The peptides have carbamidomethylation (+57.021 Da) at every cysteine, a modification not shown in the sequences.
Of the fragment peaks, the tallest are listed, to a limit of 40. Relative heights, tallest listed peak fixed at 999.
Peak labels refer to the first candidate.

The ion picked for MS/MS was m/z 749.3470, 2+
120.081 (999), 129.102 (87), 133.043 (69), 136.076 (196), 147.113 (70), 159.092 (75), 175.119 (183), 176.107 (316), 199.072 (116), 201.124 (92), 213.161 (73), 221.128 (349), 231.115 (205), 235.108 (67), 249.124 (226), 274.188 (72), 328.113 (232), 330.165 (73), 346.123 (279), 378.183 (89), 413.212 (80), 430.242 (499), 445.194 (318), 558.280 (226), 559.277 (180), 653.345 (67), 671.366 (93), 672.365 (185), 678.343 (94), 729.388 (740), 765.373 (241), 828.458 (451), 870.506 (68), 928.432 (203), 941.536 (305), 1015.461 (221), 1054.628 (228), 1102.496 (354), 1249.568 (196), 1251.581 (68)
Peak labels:
175.119  y1 +R
274.188  y2 +V
765.373  y6
928.432  y7 +Y
1015.461  y8 +S
1102.496  y9 +S
1249.568  y10 +F
249.124  b2 +FT
231.115  b2-H2O
378.183  b3-H2O
221.128  a2
235.108  int FS
120.081  immonium F
136.076  immonium Y
159.092  immonium W
Likeliest peptide: FTFSSYAM(+15.99)SWVR, probability 90%; or FTFSSYAMSW(+15.99)VR, probability 10%
Molecular formula: C70H96N16O19S
Monoisotopic mass: 1496.6758 Da
Precursor mass error: +2.4 ppm
Explained intensity: 42%
Bond coverage: 7 of 11
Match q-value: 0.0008
Taxon: Homo sapiens
Neutral mass: 1496.679 Da
Residues the ladder does not order: F1-T2, A7-W10

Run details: Source species: Homo sapiens. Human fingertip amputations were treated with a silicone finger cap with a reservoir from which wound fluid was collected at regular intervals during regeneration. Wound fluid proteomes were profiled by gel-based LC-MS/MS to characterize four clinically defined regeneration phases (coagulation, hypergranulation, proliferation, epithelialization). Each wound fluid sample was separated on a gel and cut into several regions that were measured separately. Sample conditions: material: wound fluid; clinical group: fingertip amputation wound; treatment: silicone finger cap. Proteolytic enzyme: trypsin. The instrument in this experiment was Q Exactive HF.